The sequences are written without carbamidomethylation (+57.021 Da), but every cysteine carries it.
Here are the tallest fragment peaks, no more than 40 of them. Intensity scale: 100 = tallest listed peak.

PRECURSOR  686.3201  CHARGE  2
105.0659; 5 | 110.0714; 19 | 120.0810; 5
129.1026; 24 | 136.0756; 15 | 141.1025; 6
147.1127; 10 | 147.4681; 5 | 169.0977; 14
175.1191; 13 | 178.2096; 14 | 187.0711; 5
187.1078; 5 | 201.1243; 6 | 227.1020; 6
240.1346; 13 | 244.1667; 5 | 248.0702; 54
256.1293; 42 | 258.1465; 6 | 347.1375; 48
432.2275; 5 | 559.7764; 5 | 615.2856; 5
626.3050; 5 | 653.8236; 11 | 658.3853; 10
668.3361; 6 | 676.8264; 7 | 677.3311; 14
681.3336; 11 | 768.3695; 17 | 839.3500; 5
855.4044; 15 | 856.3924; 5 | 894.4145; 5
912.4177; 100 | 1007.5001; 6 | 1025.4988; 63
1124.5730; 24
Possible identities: {"SCVIGSSGSFSQR": 0.99}
Formula: C55H90N18O21S; Calculated monoisotopic mass: 1370.6249 Da; Matched intensity: 60%; Bonds covered: 7 of 12; Measured neutral mass: 1370.626 Da
Peak identities:
  120.0810 imm. F
  175.1191 y_1
  240.1346 int(IGS-H2O)
  248.0702 b_2
  258.1465 int(IGS)
  347.1375 b_3
  681.3336 y_6
  768.3695 y_7
  855.4044 y_8
  894.4145 y_9-H2O
  912.4177 y_9
  1007.5001 y_10-H2O
  1025.4988 y_10
  1124.5730 y_11

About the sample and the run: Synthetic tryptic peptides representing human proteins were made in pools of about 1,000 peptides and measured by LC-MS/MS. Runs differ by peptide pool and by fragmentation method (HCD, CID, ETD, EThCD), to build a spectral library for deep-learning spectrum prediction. The peptide ions were fragmented by HCD; the mass spectrometer was Orbitrap Fusion ETD. These are synthetic peptides, not a digest.